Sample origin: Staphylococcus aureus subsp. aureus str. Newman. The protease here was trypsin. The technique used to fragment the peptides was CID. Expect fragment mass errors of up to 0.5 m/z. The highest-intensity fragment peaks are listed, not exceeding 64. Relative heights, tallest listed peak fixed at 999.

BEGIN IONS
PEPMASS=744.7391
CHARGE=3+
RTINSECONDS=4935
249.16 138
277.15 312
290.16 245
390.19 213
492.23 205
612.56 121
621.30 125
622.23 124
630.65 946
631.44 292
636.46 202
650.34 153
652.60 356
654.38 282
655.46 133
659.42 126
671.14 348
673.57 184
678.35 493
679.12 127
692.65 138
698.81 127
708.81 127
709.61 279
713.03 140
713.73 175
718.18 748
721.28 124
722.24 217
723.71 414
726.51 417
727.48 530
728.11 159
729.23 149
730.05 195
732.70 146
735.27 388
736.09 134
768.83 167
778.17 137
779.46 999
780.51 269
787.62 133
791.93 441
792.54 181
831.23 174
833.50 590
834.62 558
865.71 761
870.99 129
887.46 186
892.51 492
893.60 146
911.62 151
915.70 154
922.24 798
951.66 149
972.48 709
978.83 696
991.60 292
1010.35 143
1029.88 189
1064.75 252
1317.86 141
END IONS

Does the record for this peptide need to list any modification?
No, none to report.

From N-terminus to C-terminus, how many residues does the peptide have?
Its length is 19 residues.

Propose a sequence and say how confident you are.
IYILFHKPTQVITSVSDDR [almost certain]

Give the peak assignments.
249.16: a2
277.15: b2
290.16: y2
390.19: b3 or y7(2+)
492.23: y4
612.56: b10-H2O(2+)
621.30: b10(2+)
650.34: b5 or y12-H2O(2+)
659.42: y12(2+)
671.14: b11(2+)
678.35: y6
723.71: y13(2+)
727.48: b12(2+)
778.17: b13(2+)
779.46: y7
780.51: y7 isotope
787.62: b6
791.93: y14(2+)
865.71: y15(2+)
870.99: b15(2+)
892.51: y8
893.60: y8 isotope
915.70: b7
922.24: y16(2+)
972.48: b17(2+)
978.83: y17(2+)
991.60: y9
1029.88: b18(2+)
1317.86: y12

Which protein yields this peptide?
Pseudouridine synthase (rluB, A0A0H3K887), residues 65 to 83.

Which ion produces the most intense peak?
Ion y7 is the peak at m/z 779.46: the last 7 residues (TSVSDDR), charge 1+.

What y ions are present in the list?
y2, y4, y6, y7, y8, y9, y12, y13, y14, y15, y16 and y17.

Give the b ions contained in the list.
b2, b6, b7, b10, b11, b12, b13, b15, b17 and b18.